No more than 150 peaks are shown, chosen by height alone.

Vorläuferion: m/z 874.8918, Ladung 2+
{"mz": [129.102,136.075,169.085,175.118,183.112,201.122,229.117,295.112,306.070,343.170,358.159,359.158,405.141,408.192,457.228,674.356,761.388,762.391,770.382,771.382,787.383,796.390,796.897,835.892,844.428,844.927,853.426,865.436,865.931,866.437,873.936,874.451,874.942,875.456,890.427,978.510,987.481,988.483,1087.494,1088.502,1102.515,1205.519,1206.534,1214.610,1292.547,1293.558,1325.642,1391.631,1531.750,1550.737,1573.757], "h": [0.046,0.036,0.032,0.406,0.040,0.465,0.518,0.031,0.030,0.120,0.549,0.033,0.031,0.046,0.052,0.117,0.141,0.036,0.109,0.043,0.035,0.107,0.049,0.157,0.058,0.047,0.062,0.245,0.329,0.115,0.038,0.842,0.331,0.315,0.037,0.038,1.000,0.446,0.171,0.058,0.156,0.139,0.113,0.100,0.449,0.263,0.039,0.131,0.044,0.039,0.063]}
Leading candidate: DLEVSCDPESGGSQGLR (prob. 0.99)
Theoretical neutral mass: 1747.7683 Da; Precursor mass error: +0.4 ppm; Explained intensity: 54%; Bonds covered: 10 of 16; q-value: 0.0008; Precursor neutral mass: 1747.769 Da; Order not fixed by the main ion series: D1-L2, G11-L16
Peak assignments:
m/z 175.118: y1+
m/z 201.122: a2+
m/z 229.117: b2+
m/z 358.159: b3+
m/z 405.141: internal-VSCD
m/z 457.228: b4+
m/z 674.356: y7+
m/z 761.388: y8+
m/z 762.391: y8+ 13C
m/z 890.427: y9+
m/z 987.481: y10+
m/z 988.483: y10+ 13C
m/z 1102.515: y11+
m/z 1205.519: y12+
m/z 1292.547: y13+
m/z 1293.558: y13+ 13C

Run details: Species listed for the study: Macaca mulatta and Rattus norvegicus. Sample details: material: dorsolateral prefrontal cortex; time: 19.5 years of age; age group: aged, low tau phosphorylation; extract: heat-stable fraction, total lysate (unenriched). Proteolysis was carried out with trypsin. These spectra were measured on Q Exactive.